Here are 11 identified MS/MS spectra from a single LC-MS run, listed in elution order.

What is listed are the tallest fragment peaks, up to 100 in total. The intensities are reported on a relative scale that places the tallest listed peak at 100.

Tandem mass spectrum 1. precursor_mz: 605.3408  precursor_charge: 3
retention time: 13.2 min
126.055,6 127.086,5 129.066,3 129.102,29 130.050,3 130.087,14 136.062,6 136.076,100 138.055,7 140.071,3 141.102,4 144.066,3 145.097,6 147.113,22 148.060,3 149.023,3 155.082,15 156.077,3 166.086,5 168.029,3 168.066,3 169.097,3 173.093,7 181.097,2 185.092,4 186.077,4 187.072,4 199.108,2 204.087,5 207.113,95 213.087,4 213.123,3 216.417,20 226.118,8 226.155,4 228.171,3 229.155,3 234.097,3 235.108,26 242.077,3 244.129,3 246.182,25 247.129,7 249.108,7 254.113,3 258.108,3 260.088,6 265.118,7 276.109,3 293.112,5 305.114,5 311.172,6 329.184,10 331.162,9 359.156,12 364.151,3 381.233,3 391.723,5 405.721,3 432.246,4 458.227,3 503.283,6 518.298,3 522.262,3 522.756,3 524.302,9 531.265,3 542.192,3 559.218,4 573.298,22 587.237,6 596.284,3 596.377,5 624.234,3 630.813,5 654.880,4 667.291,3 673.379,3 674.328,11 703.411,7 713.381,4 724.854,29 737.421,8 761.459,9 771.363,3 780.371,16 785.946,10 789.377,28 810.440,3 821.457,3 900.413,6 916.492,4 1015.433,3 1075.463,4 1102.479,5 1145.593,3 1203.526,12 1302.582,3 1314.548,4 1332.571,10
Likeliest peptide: ATAPPKVNHHPKKELF 0.90
Peak annotations: y1 166.086 | y6 761.459 | y6(2+) 381.233 | y8(2+) 518.298 | y12(2+) 737.421 | y13(2+) 785.946 | y13(3+) 524.302 | y14(2+) 821.457 | b2 173.093 | b3 244.129 | b9 916.492 | b2-18 155.082 | b3-18 226.118 | a2 145.097
Apparently also in the isolation window: AYETSDGTARQEAGEVK, 3+, precursor 604.62. Ions: y1 147.113 | b2 235.108 | y2 246.182 | b3 364.151 | y4 432.246 | y5 503.283 | y11 1145.593

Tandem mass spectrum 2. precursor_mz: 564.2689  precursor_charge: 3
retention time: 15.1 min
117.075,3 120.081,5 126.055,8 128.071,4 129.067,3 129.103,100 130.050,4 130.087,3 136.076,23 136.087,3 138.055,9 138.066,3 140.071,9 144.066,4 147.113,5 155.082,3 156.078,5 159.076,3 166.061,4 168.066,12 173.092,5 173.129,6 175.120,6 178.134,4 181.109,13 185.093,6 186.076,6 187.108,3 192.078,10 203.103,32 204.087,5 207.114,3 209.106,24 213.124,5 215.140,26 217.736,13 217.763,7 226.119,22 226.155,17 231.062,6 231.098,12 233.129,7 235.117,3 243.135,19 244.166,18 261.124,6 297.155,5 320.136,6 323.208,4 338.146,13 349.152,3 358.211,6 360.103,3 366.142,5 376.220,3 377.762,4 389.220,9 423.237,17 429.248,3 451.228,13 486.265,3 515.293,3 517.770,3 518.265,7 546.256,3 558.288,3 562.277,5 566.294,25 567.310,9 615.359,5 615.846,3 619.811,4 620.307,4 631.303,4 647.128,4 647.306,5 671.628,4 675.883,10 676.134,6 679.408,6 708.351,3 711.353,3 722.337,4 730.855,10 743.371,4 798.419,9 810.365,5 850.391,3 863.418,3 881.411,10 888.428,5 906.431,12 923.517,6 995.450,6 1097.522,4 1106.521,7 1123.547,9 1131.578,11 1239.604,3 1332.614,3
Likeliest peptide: TEDDVPKYEQQNPK 0.99
Peak annotations: y1 147.113 | y2 244.166 | y3 358.211 | y4 486.265 | y6 743.371 | y7 906.431 | y8(2+) 517.770 | y9 1131.578 | y9(2+) 566.294 | y12(2+) 730.855 | b2 231.098 | y1-18 129.103 | y1-17 130.087 | y2-18 226.155 | y7-18 888.428 | y12-17(2+) 722.337 | a2 203.103 | int. EDD 360.103 | int. PKY 389.220 | int. PKYE 518.265 | imm. Y 136.076

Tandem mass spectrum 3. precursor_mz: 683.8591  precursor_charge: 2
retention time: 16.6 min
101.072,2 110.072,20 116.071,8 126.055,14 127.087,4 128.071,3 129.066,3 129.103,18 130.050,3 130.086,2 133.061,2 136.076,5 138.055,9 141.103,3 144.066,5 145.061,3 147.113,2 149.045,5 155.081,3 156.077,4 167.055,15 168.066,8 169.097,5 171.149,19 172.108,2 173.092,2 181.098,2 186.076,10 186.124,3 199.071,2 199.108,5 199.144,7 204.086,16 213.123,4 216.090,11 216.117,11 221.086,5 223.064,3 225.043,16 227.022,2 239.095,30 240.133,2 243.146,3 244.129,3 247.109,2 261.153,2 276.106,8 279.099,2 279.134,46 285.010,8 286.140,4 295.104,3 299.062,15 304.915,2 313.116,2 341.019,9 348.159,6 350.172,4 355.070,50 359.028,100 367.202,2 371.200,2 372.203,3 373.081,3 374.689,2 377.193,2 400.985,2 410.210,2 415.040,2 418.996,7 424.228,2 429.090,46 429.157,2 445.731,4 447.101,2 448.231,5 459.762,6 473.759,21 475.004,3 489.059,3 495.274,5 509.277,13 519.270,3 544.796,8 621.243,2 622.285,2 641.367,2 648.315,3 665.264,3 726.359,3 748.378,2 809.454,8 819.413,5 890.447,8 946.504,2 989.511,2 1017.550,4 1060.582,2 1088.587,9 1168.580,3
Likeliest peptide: VVGGKEAPAHAAPY 0.90
Peak annotations: y2 279.134 | y3 350.172 | y7 726.359 | y12 1168.580 | b2 199.144 | b7 641.367 | b9 809.454 | b10 946.504 | b10(2+) 473.759 | b11 1017.550 | b11(2+) 509.277 | b12 1088.587 | b12(2+) 544.796 | a2 171.149 | int. APA 240.133 | int. GGK 243.146 | int. APAH 377.193 | int. PAHAA 448.231 | imm. H 110.072 | imm. Y 136.076

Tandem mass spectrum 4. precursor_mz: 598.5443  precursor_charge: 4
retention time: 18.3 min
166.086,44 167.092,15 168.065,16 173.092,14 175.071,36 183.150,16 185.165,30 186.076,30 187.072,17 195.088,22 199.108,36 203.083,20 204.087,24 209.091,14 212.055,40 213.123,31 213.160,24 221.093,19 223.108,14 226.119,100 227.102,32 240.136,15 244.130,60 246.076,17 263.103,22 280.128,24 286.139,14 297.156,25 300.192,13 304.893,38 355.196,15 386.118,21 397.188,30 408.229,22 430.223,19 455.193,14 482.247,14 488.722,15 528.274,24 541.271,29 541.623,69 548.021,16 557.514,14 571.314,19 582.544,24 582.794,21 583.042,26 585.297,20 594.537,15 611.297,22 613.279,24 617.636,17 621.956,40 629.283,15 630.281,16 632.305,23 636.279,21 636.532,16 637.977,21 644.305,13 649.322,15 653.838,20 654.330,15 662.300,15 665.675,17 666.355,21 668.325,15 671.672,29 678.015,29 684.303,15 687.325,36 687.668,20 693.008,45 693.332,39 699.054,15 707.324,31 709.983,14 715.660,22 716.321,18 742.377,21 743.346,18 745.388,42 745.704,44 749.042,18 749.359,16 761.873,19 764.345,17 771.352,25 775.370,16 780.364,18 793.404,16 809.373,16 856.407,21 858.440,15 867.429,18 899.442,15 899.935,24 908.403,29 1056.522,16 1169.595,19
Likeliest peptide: ADKPEKEEDKSILHSEM(ox)KNF 0.90
Peak annotations: y1 166.086 | y2 280.128 | y3 408.229 | y5 684.303 | y7 908.403 | y10(2+) 611.297 | y15(3+) 617.636 | y17(3+) 693.008 | b2 187.072 | b5 541.271 | b13(2+) 742.377 | b18(2+) 1056.522 | y2-17 263.103 | y11-18(2+) 666.355 | b3-18 297.156 | parent-64(4+) 582.544 | parent-64(4+)+i 582.794 | parent-64(4+)+2i 583.042

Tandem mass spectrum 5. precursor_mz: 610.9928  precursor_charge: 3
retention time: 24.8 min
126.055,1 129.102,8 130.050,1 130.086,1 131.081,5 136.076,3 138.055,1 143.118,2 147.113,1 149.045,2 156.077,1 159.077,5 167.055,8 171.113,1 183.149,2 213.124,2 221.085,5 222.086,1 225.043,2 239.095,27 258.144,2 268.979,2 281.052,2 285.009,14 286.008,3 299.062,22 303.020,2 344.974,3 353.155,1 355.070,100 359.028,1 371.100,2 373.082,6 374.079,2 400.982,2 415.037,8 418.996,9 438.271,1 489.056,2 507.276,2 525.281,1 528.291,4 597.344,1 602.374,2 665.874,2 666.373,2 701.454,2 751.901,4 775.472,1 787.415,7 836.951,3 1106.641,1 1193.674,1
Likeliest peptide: SAVAGDHSGGYKVWKRL 0.90
Peak annotations: y4 602.374 | y5 701.454 | y9 1106.641 | y10 1193.674 | y10(2+) 597.344 | y11(2+) 665.874 | y13(2+) 751.901 | y14(2+) 787.415 | y14(3+) 525.281 | y15(2+) 836.951 | b2 159.077 | b3 258.144 | a2 131.081 | imm. Y 136.076 | y11(2+)+i 666.373

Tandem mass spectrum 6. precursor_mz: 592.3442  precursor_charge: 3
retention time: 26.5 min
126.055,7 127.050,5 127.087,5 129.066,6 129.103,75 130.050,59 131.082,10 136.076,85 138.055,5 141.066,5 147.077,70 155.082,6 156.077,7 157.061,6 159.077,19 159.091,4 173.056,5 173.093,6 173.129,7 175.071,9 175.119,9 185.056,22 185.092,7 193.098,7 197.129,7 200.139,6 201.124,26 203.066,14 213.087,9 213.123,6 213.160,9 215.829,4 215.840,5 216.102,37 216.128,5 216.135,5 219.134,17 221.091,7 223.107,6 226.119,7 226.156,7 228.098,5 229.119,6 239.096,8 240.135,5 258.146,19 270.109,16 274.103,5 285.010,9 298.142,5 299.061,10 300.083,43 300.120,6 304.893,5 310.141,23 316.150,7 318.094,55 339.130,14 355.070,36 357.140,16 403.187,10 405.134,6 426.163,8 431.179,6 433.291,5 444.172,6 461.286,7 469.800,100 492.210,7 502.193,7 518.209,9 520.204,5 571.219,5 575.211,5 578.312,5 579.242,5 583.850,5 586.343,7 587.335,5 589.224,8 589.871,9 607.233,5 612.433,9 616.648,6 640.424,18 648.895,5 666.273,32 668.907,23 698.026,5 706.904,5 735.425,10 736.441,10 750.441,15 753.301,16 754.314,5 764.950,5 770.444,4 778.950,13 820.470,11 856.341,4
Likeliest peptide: RKKNLPKVDVTGYGTV 0.90
Peak annotations: y2 219.134 | b5 640.424 | b7(2+) 433.291 | b10(2+) 589.871 | b12(2+) 668.907 | b13(2+) 750.441 | b14(2+) 778.950 | y2-18 201.124 | y3-18 258.146 | b14-17(2+) 770.444 | b15-18(2+) 820.470 | a5 612.433 | parent-18(3+) 586.343 | imm. Y 136.076

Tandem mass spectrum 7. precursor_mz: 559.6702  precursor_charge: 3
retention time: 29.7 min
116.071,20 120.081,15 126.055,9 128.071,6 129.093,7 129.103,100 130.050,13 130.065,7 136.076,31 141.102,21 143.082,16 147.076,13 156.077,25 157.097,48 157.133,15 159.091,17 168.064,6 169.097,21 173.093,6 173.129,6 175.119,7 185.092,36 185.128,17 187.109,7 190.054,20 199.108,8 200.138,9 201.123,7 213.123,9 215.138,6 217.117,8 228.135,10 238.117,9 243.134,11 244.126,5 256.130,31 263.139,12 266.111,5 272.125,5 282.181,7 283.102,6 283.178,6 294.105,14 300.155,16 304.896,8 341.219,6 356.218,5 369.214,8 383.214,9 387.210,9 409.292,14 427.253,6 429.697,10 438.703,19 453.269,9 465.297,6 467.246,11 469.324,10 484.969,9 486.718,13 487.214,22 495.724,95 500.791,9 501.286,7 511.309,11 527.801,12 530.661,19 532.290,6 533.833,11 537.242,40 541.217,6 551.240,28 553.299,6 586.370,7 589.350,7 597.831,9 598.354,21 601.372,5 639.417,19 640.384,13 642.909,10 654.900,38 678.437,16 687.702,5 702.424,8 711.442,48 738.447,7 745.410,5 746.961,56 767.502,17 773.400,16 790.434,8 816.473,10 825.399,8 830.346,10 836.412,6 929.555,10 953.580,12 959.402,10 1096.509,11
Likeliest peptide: SPALIELWKKKRAH 0.99
Peak annotations: y1 156.077 | y3 383.214 | y4 511.309 | y6 767.502 | y7 953.580 | y8(2+) 533.833 | y9(2+) 598.354 | y10(2+) 654.900 | y11(2+) 711.442 | y12(2+) 746.961 | y13(3+) 530.661 | b2 185.092 | b3 256.130 | b4 369.214 | y9-18(2+) 589.350 | y12-17(2+) 738.447 | b3-18 238.117 | a2 157.097 | a3 228.135 | a4 341.219 | int. PAL 282.181 | int. LIE 356.218 | int. ALIE 427.253 | imm. W 159.091

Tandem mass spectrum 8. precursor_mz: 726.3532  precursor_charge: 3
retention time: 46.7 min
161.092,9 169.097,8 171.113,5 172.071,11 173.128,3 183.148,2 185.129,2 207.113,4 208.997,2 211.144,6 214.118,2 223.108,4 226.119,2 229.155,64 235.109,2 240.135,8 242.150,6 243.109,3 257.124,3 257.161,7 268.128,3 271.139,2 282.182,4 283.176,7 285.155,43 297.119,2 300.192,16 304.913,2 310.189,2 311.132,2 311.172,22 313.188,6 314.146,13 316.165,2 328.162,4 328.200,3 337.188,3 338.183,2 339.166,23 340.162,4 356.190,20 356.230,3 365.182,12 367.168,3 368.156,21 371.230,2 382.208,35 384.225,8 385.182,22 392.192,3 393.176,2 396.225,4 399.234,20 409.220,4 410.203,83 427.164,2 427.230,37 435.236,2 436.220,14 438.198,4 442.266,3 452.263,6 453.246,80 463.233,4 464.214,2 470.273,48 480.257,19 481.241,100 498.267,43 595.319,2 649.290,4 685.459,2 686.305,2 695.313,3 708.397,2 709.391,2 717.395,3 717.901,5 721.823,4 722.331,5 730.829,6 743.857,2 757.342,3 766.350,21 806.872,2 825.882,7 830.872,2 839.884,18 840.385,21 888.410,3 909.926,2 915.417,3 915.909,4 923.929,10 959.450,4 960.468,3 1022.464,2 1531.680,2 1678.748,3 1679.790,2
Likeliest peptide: YASSYNAHSIAHSAAFPAAVAA 0.90
Peak annotations: y2 161.092 | y8 717.395 | b2 235.109 | b13(2+) 695.313 | b14(2+) 730.829 | b15 1531.680 | b15(2+) 766.350 | b16 1678.748 | b16(2+) 839.884 | b17(2+) 888.410 | b18(2+) 923.929 | b19(2+) 959.450 | y3-18 242.150 | y4-18 313.188 | b13-18(2+) 686.305 | b14-18(2+) 721.823 | b15-18(2+) 757.342 | b16-18(2+) 830.872 | b18-17(2+) 915.417 | a2 207.113 | b14-18(2+)+i 722.331 | b16(2+)+i 840.385

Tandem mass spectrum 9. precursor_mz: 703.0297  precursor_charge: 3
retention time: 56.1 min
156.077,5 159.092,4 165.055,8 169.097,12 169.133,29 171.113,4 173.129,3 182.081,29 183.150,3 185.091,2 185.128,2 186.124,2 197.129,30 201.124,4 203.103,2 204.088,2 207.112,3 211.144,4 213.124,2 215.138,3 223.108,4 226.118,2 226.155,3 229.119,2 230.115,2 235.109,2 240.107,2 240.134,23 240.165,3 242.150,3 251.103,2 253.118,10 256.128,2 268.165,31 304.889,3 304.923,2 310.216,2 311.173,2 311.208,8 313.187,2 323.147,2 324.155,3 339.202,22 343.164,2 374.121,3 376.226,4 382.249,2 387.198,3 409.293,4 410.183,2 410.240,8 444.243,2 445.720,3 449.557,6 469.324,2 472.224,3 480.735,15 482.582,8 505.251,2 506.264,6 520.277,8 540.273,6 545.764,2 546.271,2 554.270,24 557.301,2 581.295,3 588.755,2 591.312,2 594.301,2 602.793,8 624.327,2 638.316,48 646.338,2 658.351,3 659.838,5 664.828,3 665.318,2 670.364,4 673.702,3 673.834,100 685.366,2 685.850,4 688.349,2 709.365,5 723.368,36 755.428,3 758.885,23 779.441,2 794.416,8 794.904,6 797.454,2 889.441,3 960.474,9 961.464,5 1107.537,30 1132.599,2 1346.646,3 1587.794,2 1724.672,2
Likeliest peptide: NAHSIAHSAAFPAAVAAPVAAY 0.99
Peak annotations: y1 182.081 | y2 253.118 | y3 324.155 | y5 520.277 | y6 591.312 | b3 323.147 | b4 410.183 | b6 594.301 | b9 889.441 | b10 960.474 | b10(2+) 480.735 | b11 1107.537 | b11(2+) 554.270 | b12(2+) 602.793 | b13(2+) 638.316 | b14 1346.646 | b14(2+) 673.834 | b15(2+) 723.368 | b16(2+) 758.885 | b17 1587.794 | b17(2+) 794.416 | y2-18 235.109 | b5-18 505.251 | b10-17(2+) 472.224 | b11-17(2+) 545.764 | b14-18(2+) 664.828 | b14-17(2+) 665.318 | int. PA 169.097 | int. PV-28 169.133 | int. AV 171.113 | int. SI-28 173.129 | int. IA 185.128 | int. PV 197.129 | int. SI 201.124 | int. SAA 230.115 | int. PAA 240.134 | int. AAV 242.150 | int. APV 268.165 | int. AAVA 313.187 | int. PAAV 339.202 | int. PAAVA 410.240 | b11-17(2+)+i 546.271

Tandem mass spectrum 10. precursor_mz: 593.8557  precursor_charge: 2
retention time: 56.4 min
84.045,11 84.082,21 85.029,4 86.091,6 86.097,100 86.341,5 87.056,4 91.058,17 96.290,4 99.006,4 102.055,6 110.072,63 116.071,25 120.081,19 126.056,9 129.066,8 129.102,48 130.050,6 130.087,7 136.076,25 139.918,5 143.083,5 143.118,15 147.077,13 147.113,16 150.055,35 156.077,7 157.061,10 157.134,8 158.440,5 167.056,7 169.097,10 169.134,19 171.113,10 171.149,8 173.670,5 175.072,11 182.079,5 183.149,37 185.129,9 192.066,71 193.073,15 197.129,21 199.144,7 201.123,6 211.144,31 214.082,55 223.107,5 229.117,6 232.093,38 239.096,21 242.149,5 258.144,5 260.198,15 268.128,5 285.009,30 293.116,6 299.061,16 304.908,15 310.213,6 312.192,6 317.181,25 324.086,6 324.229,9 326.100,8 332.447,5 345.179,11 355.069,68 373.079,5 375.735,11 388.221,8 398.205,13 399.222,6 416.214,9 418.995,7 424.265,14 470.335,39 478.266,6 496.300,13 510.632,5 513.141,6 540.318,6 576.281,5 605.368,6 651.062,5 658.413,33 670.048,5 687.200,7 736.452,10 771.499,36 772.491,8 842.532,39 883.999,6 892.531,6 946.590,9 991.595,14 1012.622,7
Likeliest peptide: SSGLALSTPIIK 0.99
Peak annotations: y1 147.113 | y2 260.198 | y4 470.335 | y6 658.413 | y7 771.499 | y8 842.532 | b2 175.072 | b3 232.093 | b4 345.179 | b5 416.214 | y1-18 129.102 | y1-17 130.087 | b2-18 157.061 | b3-18 214.082 | b5-18 398.205 | a2 147.077 | a4 317.181 | a5 388.221 | int. GLA 242.149 | int. SGL 258.144 | int. TPI 312.192 | int. PII 324.229 | int. LSTP 399.222 | imm. K-17 84.082 | imm. L/I 86.097

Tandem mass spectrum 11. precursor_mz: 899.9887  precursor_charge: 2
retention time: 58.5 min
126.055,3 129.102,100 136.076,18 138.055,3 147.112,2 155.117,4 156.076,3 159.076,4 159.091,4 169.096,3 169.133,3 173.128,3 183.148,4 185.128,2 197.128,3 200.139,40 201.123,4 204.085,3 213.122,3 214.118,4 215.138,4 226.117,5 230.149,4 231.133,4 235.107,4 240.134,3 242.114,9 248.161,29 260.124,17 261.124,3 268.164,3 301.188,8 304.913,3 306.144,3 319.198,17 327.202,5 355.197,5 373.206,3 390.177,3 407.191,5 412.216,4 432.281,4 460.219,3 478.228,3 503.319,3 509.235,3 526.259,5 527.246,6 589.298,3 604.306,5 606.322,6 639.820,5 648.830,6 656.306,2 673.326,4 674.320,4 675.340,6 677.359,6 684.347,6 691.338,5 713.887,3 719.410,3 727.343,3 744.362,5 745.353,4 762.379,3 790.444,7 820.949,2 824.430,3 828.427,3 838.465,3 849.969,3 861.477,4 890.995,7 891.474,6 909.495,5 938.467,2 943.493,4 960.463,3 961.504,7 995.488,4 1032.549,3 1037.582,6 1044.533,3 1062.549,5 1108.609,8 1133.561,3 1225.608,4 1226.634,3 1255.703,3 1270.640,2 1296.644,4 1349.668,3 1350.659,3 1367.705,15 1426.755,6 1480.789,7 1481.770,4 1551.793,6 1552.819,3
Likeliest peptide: TGTLGNFAKATYAAIAKT 0.99
Peak annotations: y2 248.161 | y3 319.198 | y4 432.281 | y5 503.319 | y8 838.465 | y9 909.495 | y10 1037.582 | y12 1255.703 | y14 1426.755 | y14(2+) 713.887 | y16(2+) 820.949 | b2 159.076 | b3 260.124 | b4 373.206 | b7 691.338 | b8 762.379 | b10 961.504 | b11 1062.549 | b12 1225.608 | b13 1296.644 | b13(2+) 648.830 | b14 1367.705 | b14(2+) 684.347 | b15 1480.789 | b16 1551.793 | y2-18 230.149 | y2-17 231.133 | y3-18 301.188 | y7-18 719.410 | b3-18 242.114 | b4-18 355.197 | b5-18 412.216 | b6-18 526.259 | b6-17 527.246 | b7-18 673.326 | b7-17 674.320 | b8-18 744.362 | b8-17 745.353 | b10-18 943.493 | b11-18 1044.533 | b12-18(2+) 604.306 | b13-18(2+) 639.820 | b14-18 1349.668 | b14-17 1350.659 | b14-18(2+) 675.340 | parent-18(2+) 890.995 | parent-17(2+) 891.474 | int. AI 185.128 | int. TL-18 197.128 | int. AK 200.139 | int. TL 215.138 | int. YA 235.107 | int. YAA 306.144 | int. AAIA 327.202 | int. GNFA 390.177 | int. ATYA 407.191 | imm. Y 136.076

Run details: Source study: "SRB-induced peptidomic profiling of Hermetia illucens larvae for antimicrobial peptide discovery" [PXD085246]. Organism of origin: Hermetia illucens. The study looks for antimicrobial peptides that black soldier fly larvae make when challenged with the sulfate-reducing bacterium Desulfovibrio vulgaris. Fifth-instar larvae injected with D. vulgaris were compared with untreated control larvae by peptidomics, and upregulated peptides were screened as antimicrobial candidates. The sample: material: whole larvae; time: fifth-instar larvae, 24 h after challenge; treatment: untreated control; extract: 8 M urea lysate, ultrafiltration filtrate (peptides). No protease was added before measurement. The spectra come from Q Exactive HF-X, and fragmentation was by HCD.